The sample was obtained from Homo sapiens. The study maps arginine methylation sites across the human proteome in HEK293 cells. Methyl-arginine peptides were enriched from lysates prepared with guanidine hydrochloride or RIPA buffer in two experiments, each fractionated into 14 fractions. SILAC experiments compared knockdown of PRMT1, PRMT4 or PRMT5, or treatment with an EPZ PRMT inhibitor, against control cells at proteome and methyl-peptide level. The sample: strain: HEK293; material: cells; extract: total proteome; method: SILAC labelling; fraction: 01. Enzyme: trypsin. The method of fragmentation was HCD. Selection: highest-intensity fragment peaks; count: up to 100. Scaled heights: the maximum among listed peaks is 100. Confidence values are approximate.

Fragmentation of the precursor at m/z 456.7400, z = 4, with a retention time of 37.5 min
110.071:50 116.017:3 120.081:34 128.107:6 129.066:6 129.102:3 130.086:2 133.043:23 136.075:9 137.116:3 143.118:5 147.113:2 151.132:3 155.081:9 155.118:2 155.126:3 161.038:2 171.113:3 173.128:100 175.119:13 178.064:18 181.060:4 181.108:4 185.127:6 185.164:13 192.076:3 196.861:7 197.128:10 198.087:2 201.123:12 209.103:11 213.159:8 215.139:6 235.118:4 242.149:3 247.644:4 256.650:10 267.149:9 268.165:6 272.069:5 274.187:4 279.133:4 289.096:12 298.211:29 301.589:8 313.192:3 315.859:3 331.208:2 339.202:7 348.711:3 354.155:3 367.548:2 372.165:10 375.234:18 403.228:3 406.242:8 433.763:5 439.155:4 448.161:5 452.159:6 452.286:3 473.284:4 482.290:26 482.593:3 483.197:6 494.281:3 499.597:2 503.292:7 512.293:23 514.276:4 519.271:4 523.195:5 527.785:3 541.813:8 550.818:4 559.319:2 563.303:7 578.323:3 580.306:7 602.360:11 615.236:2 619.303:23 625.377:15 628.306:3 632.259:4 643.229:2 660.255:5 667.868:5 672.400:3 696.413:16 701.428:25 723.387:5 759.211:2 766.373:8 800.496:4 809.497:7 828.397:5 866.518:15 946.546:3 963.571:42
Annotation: y1 +R = 175.119; y2 +V = 274.187; y3 +T = 375.234; y4 +H = 512.293; y4(2+) = 256.650; y5 +L = 625.377; y5(2+) = 313.192; y6 +A = 696.413; y6(2+) = 348.711; y7 +L = 809.497; y8 +G = 866.518; y8(2+) = 433.763; y9 +P = 963.571; y9(2+) = 482.290; y10(2+) +H = 550.818; y10(3+) = 367.548; y12(2+) +YA = 667.868; b2 +SL = 201.123; y4-H2O = 494.281; y4-H2O(2+) = 247.644; y9-NH3 = 946.546; y9-H2O(2+) = 473.284; y10-H2O(2+) = 541.813; y13-NH3(2+) = 723.387; b14-H2O(2+) = 766.373; a2 = 173.128; int. GL-CO = 143.118; int. PG = 155.081; int. GL = 171.113; int. AH-CO = 181.108; int. LA = 185.127; int. AH = 209.103; int. HP = 235.118; int. GLA = 242.149; int. PGL = 268.165; int. C[Carbamidomethyl]Q = 289.096; int. LAL = 298.211; int. PGLA = 339.202; int. YAH = 372.165; int. C[Carbamidomethyl]QY = 452.159; int. PGLAL = 452.286; int. C[Carbamidomethyl]QYA = 523.195; immonium H = 110.071; immonium C(cam) = 133.043; immonium Y = 136.075
Assignment: SLC[Carbamidomethyl]QYAHPGLALHTVR with an M+1 precursor
Match confidence: 90%
Other candidates: n/a
Mods: carbamidomethylation on C3; Elemental formula: C80H127N25O22S; Cleavages seen: 12 of 15; Organism: Homo sapiens; Precursor neutral mass: 1822.931 Da (M+1 peak); Stretches of unproven order: S1-L2, C3-Q4, Y5-A6